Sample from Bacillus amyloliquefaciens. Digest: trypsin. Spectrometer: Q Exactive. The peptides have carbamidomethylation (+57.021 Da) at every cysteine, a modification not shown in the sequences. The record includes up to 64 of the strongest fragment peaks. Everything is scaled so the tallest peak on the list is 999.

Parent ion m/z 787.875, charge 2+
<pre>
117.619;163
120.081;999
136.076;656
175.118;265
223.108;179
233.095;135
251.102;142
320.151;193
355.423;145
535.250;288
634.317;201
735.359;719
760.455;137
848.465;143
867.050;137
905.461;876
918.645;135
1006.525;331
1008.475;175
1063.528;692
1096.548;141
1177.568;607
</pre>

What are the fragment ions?
175.12: y1; 535.25: y5; 634.32: y6; 735.36: y7; 905.46: y9; 1006.53: y10; 1063.53: y11; 1177.57: y12; 251.10: b2; 233.10: b2-H2O; 223.11: a2; 120.08: imm. F; 136.08: imm. Y

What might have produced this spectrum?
{"YSFNGTGITVSGTDR": "confident, 99%"}

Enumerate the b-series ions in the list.
b2.

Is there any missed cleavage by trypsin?
The peptide contains none.

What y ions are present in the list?
y1, y5, y6, y7, y9, y10, y11 and y12.

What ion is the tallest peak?
It is imm. F at m/z 120.081: the immonium ion of phenylalanine.